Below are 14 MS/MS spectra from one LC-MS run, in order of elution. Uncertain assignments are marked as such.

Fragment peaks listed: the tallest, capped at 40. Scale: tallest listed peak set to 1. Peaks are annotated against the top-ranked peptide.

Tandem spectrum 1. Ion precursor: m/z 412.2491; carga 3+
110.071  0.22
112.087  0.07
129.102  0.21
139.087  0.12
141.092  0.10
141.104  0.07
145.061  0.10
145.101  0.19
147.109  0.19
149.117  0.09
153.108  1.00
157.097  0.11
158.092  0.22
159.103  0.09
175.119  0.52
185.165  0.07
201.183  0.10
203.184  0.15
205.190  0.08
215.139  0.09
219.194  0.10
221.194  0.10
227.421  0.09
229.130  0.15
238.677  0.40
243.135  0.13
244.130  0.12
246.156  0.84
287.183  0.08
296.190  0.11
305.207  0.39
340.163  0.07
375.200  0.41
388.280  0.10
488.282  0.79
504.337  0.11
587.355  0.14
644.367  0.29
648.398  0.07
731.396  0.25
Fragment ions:
y1 +R	175.119
y2 +A	246.156
y3 +E	375.200
y4 +L	488.282
y5 +V	587.355
y6 +G	644.367
y7 +S	731.396
b2 +[+304.2054]-KA	504.337
b3 2+ +S	296.190
b4 +G	648.398
y1-NH3	158.092
y2-NH3	229.130
b3-H2O 2+	287.183
internal GV-CO	129.102
internal SG	145.061
internal GV	157.097
internal LE-CO	215.139
internal LE	243.135
internal SGV	244.130
imm R-NH3	112.087
Assignment: [+304.2054]-KASGVLEAR
Estimated confidence: 0.80
Other possibilities: K[+304.2054]ASGVLEAR [0.15]

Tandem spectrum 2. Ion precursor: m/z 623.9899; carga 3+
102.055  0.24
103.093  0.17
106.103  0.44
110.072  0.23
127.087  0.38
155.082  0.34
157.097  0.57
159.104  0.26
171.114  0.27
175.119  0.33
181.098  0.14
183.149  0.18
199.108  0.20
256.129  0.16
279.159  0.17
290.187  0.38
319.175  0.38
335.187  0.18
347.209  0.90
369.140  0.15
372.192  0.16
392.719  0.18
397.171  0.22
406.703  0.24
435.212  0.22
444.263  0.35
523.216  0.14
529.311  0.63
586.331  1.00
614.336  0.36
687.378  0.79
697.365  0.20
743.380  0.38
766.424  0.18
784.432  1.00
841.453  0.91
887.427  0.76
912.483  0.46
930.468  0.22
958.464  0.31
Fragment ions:
y1 +R	175.119
y3 +GS	319.175
y5 +PI	529.311
y6 +G	586.331
y7 +T	687.378
y8 +P	784.432
y8 2+	392.719
y9 +G	841.453
y10 +A	912.483
y7-H2O 2+	335.187
y8-H2O	766.424
internal PG-CO	127.087
internal PG	155.082
internal IG	171.114
internal PT-H2O	181.098
internal PT	199.108
internal GPT	256.129
imm E	102.055
Assignment: [+304.2054]-GPPGESGAAGPTGPIGSR via the M+1 peak
Estimated confidence: 0.90
Other possibilities: none in contention

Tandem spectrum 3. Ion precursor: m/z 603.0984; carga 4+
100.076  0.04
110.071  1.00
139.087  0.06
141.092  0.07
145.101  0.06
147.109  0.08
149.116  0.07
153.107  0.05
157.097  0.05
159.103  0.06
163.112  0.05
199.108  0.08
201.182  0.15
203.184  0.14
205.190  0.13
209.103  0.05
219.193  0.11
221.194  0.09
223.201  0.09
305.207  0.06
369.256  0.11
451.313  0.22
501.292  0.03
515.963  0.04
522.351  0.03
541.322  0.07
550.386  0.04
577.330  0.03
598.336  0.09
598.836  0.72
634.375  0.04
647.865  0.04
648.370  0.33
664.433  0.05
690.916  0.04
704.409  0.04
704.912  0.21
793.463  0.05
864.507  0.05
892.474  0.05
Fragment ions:
y1 +K[+304.2054]	451.313
y2 +V	550.386
y3 +N	664.433
y4 +E	793.463
y5 +A	864.507
y6 2+ +H	501.292
b1 2+ +[+304.2054]-K[+304.2054]	369.256
b4 2+ +TQN[+0.9840]	541.322
b5 2+ +D	598.836
b6 2+ +V	648.370
b7 2+ +L	704.912
b8 3+ +H	515.963
internal HA	209.103
imm H	110.071
Assignment: [+304.2054]-K[+304.2054]TQN[+0.9840]DVLHAENVK[+304.2054]
Estimated confidence: 0.90
Other possibilities: [+304.2054]-K[+304.2054]TQ[+0.9840]NDVLHAENVK[+304.2054] [0.05]

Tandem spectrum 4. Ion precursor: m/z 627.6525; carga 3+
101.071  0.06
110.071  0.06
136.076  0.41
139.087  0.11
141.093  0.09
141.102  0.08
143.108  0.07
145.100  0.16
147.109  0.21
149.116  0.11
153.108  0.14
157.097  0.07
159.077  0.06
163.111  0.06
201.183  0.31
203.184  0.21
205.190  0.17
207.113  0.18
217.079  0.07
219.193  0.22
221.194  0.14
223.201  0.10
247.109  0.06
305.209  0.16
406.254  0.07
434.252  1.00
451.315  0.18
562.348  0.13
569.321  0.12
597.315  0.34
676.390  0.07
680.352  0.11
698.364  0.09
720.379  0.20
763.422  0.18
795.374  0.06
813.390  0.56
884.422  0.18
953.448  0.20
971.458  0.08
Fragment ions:
y1 +K[+304.2054]	451.315
y2 +Q[-17.0265]	562.348
y3 +N	676.390
y4 +S	763.422
b1 +[+304.2054]-E	434.252
b2 +Y	597.315
b3 +T	698.364
b4 +D	813.390
b5 +A	884.422
b6 +S	971.458
b3-H2O	680.352
b4-H2O	795.374
b6-H2O	953.448
a1	406.254
a2	569.321
internal AS	159.077
internal TD	217.079
imm Y	136.076
cleaved tag	305.209
Assignment: [+304.2054]-EYTDASFSNQ[-17.0265]K[+304.2054]
Estimated confidence: 0.40
Other possibilities: [+304.2054]-EYTDASFSN[-17.0265]QK[+304.2054] [0.30]

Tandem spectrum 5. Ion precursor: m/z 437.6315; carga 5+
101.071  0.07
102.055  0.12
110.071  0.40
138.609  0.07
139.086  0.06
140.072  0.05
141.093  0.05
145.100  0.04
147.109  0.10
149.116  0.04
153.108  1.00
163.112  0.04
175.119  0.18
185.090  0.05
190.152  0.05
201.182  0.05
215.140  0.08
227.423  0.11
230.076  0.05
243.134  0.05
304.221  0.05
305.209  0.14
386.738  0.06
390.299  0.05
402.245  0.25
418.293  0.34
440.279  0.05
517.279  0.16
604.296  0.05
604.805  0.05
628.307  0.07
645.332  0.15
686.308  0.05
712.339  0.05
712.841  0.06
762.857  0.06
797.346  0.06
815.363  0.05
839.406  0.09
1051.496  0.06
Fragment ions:
y1 +R	175.119
y3 +NL	402.245
y4 +N[+0.9840]	517.279
y5 +Q	645.332
y7 +GH	839.406
y9 +PD	1051.496
y10 2+ +R	604.296
y12 2+ +TD	712.339
y13 2+ +T	762.857
b1 +[+304.2054]-L	418.293
y5-NH3	628.307
a1	390.299
internal LE-CO	215.140
internal N[+0.9840]N	230.076
internal LE	243.134
imm Q	101.071
imm E	102.055
imm H	110.071
y12 2+ M+1	712.841
Assignment: [+304.2054]-LLETTDRPDGHQN[+0.9840]NLR
Estimated confidence: 0.98
Other possibilities: none in contention

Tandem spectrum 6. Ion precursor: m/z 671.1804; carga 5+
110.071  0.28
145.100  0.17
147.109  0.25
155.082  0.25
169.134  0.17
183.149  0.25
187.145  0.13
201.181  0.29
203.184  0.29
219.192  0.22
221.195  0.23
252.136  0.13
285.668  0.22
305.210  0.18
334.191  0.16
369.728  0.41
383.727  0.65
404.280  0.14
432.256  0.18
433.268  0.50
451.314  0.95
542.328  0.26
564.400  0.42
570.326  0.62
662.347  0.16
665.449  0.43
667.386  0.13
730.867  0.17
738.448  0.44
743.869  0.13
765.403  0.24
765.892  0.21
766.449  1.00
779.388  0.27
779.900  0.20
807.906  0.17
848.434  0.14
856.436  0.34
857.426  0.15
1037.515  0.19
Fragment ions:
y1 +K[+304.2054]	451.314
y2 +L	564.400
y3 +T	665.449
b1 +[+304.2054]-Q	433.268
b2 +H	570.326
b2 2+	285.668
b3 +P	667.386
b3 2+	334.191
b4 +V	766.449
b4 2+	383.727
b5 2+ +P	432.256
b11 2+	765.403
a2	542.328
internal PG	155.082
imm H	110.071
cleaved tag	305.210
Assignment: [+304.2054]-QHPVPPPTQN[+0.9840]QNQVRPAGAPGPLTLK[+304.2054]
Estimated confidence: 0.35
Other possibilities: [+304.2054]-QHPVPPPTQNQNQVRPAGAPGPLTLK[+304.2054] via the M+1 peak [0.20]; [+304.2054]-QHPVPPPTQNQ[+0.9840]NQVRPAGAPGPLTLK[+304.2054] [0.10]; [+304.2054]-QHPVPPPTQ[+0.9840]NQNQVRPAGAPGPLTLK[+304.2054] [0.10]

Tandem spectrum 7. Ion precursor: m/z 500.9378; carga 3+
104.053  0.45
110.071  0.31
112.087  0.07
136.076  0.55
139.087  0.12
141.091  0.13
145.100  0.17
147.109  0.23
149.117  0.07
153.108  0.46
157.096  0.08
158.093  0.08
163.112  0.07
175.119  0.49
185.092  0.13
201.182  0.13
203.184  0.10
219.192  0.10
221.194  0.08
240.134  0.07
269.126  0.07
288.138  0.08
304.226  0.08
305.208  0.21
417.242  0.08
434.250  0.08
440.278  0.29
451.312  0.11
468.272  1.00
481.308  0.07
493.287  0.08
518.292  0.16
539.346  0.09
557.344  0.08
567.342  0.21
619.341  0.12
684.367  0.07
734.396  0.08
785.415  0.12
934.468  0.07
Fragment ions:
y1 +R	175.119
y3 +LE	417.242
y4 +T	518.292
y5 +T	619.341
y8 +MTT[-18.0106]	934.468
b1 +[+304.2054]-Y	468.272
b2 +V	567.342
y1-NH3	158.093
y6-H2O	684.367
y7-H2O	785.415
a1	440.278
a2	539.346
internal TT[-18.0106]-CO	157.096
internal TT[-18.0106]	185.092
imm M	104.053
imm R-NH3	112.087
imm Y	136.076
Assignment: [+304.2054]-YVMTT[-18.0106]TTLER
Estimated confidence: 0.75
Other possibilities: [+304.2054]-YVMT[-18.0106]TTTLER [0.15]

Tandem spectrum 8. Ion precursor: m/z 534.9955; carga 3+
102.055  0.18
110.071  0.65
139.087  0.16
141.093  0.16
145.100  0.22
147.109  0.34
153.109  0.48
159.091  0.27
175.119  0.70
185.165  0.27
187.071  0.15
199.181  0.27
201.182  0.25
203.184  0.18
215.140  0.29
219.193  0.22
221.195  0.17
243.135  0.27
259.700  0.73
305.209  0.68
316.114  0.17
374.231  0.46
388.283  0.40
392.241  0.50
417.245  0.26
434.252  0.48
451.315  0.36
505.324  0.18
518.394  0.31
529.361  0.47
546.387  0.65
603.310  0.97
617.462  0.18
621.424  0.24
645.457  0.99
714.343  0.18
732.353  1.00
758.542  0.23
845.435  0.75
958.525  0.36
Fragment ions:
y1 +R	175.119
y3 +LE	417.245
y5 +GE	603.310
y6 +E	732.353
y7 +L	845.435
y8 +I	958.525
b2 +K[+304.2054]L	546.387
b3 +V	645.457
b4 +I	758.542
y6-H2O	714.343
b2-NH3	529.361
a2	518.394
a3	617.462
internal EG	187.071
internal LE-CO	215.140
internal LE	243.135
internal EGE	316.114
imm E	102.055
Assignment: K[+304.2054]LVILEGELER
Estimated confidence: 0.95
Other possibilities: none in contention

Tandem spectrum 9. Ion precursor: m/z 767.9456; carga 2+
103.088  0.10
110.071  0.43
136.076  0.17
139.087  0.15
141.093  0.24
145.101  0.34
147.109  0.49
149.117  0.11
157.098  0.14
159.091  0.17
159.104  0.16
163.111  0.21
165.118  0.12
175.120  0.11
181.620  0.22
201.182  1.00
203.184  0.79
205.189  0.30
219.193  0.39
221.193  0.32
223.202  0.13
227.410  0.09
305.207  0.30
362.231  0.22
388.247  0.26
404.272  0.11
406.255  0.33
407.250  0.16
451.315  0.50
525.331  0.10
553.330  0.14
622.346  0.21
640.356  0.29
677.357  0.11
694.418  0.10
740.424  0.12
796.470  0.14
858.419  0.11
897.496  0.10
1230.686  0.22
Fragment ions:
y1 +K[+304.2054]	451.315
y3 +GW	694.418
b1 +[+304.2054]-T	406.255
b2 +F	553.330
b3 +S	640.356
b6 +VTG	897.496
b3-H2O	622.346
a2	525.331
imm W	159.091
Assignment: [+304.2054]-TFSVTGWK[+304.2054] via the M+1 peak
Estimated confidence: 0.99
Other possibilities: none in contention

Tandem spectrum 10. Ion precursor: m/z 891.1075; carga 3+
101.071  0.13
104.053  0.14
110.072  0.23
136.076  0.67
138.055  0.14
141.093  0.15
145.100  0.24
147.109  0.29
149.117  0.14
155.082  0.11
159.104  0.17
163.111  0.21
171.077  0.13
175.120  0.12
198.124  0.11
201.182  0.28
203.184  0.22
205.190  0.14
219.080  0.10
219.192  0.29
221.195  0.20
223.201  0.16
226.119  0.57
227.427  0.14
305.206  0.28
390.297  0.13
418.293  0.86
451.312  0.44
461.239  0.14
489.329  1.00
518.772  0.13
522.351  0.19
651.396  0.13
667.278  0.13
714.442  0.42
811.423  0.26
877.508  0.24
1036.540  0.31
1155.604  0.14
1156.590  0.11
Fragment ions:
y1 +K[+304.2054]	451.312
y2 +A	522.351
y3 +E	651.396
y4 +C[+57.0215]	811.423
y6 +PQ	1036.540
y6 2+	518.772
b1 +[+304.2054]-I	418.293
b2 +A	489.329
b4 +PQ	714.442
b5 +Y	877.508
b7 +YD	1155.604
y5-H2O 2+	461.239
a1	390.297
internal PQ-CO	198.124
internal MS	219.080
internal PQ	226.119
imm Q	101.071
imm M	104.053
imm Y	136.076
Assignment: [+304.2054]-IAPQYYDMSNFPQC[+57.0215]EAK[+304.2054] via the M+1 peak
Estimated confidence: 0.95
Other possibilities: [+304.2054]-IAPQYYDMSN[+0.9840]FPQC[+57.0215]EAK[+304.2054] [0.05]

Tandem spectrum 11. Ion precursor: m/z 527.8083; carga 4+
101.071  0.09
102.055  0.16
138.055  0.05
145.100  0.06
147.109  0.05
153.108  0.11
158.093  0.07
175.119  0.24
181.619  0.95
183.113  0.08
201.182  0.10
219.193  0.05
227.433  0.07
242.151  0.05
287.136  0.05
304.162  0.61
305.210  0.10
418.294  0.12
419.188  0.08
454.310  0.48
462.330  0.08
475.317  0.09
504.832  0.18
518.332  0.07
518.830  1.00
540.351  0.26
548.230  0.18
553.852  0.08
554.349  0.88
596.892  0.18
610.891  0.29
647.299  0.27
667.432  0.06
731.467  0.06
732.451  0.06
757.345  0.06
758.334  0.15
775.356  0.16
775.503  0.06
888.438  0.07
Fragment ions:
y1 +R	175.119
y2 +E	304.162
y3 +D	419.188
y4 +E	548.230
y5 +V	647.299
y6 +Q	775.356
y7 +L	888.438
b1 +[+304.2054]-L	418.294
b3 2+ +K[+304.2054]E[+57.0215]	518.830
b4 2+ +A	554.349
b5 2+ +L	610.891
b6 2+ +L	667.432
b7 2+ +Q	731.467
y1-NH3	158.093
y2-NH3	287.136
y6-H2O	757.345
y6-NH3	758.334
internal LQ	242.151
imm Q	101.071
imm E	102.055
cleaved tag	305.210
Assignment: [+304.2054]-LK[+304.2054]E[+57.0215]ALLQVEDER
Estimated confidence: 0.65
Other possibilities: none in contention

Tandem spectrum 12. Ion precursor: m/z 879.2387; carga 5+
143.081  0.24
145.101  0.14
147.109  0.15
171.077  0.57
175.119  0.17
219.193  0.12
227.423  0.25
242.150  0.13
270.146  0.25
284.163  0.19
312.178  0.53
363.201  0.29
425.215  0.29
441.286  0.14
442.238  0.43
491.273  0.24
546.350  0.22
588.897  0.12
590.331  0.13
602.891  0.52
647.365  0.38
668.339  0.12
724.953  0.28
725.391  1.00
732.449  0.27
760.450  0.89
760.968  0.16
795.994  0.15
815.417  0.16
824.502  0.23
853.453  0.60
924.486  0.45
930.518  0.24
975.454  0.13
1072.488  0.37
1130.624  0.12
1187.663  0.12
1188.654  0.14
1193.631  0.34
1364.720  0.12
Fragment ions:
y1 +R	175.119
y2 +H	312.178
y6	668.339
y7 +F	815.417
y8 +C[+57.0215]	975.454
y9 +P	1072.488
b3 2+ +[+304.2054]-SGK[+304.2054]	441.286
b5 2+ +PL	546.350
b6 2+ +L	602.891
b8 2+ +PF	724.953
b10 2+ +AA	795.994
b11 2+ +G	824.502
internal LAG	242.150
Assignment: [+304.2054]-SGK[+304.2054]PLLPFAAGPPTEC[+57.0215]M[+15.9949]RDENESPIPC[+57.0215]FLAGDHR via the M+1 peak
Estimated confidence: 0.30
Other possibilities: [+304.2054]-SGK[+304.2054]PLLPFAAGP[+15.9949]PTEC[+57.0215]MRDENESPIPC[+57.0215]FLAGDHR via the M+1 peak [0.15]; [+304.2054]-SGK[+304.2054]PLLPFAAGPP[+15.9949]TEC[+57.0215]MRDENESPIPC[+57.0215]FLAGDHR via the M+1 peak [0.15]; [+304.2054]-SGK[+304.2054]PLLPFAAGPPTEC[+57.0215]MRDENESP[+15.9949]IPC[+57.0215]FLAGDHR via the M+1 peak [0.15]

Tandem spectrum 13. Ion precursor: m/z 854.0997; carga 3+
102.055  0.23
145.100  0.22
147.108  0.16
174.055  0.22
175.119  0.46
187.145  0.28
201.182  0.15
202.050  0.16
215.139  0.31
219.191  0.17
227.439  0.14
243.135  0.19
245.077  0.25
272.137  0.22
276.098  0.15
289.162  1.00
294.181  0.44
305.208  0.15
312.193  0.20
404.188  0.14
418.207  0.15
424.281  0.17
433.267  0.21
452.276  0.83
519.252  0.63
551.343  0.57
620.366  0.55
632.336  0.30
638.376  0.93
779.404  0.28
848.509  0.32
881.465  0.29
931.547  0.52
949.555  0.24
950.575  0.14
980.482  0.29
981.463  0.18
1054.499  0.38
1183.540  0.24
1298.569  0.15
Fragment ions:
y1 +R	175.119
y2 +N	289.162
y3 +E	418.207
y4 +T	519.252
y5 +I	632.336
y6 +F	779.404
y8 +GW[+31.9898]	1054.499
y9 +E	1183.540
y10 +D	1298.569
b1 +[+304.2054]-F	452.276
b2 +V	551.343
b3 +S	638.376
b5 +PL	848.509
b6 +T	949.555
y2-NH3	272.137
b3-H2O	620.366
b6-H2O	931.547
a1	424.281
internal LT-CO	187.145
internal LT	215.139
internal LE	243.135
internal DE	245.077
internal GW[+31.9898]	276.098
internal PLT-H2O	294.181
internal PLT	312.193
imm E	102.055
Assignment: [+304.2054]-FVSPLTLEADEGW[+31.9898]FITENR
Estimated confidence: 0.90
Other possibilities: none in contention

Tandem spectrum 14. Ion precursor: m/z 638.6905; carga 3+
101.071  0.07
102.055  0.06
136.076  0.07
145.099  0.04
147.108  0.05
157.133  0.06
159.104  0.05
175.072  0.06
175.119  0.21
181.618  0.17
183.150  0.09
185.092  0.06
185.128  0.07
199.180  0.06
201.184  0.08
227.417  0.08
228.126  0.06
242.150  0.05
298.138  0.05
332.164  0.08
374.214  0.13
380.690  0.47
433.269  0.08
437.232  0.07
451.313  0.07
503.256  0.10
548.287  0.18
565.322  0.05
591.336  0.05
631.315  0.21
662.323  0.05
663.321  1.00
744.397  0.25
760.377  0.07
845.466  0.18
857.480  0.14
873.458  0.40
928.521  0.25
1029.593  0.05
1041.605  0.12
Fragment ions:
y1 +R	175.119
y3 +AQ	374.214
y4 +E	503.256
y5 +Q	631.315
y6 +L	744.397
y7 +L	857.480
y8 +A	928.521
y9 +L	1041.605
b3 +[+304.2054]-AD[+57.0215]D	663.321
b4 +P	760.377
b5 +L	873.458
a5	845.466
internal LA-CO	157.133
internal LA	185.128
internal LQ	242.150
imm Q	101.071
imm E	102.055
Assignment: [+304.2054]-AD[+57.0215]DPLLALLQEAQR
Estimated confidence: 0.55
Other possibilities: none in contention

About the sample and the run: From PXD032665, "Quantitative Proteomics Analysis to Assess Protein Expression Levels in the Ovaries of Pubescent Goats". The sample comes from Capra hircus. Sample conditions: strain: Anhui white goat; material: ovary; itraq mix: prepubertal and pubertal ovaries. The digest was prepared with trypsin. Instrument for these spectra: Q Exactive HF.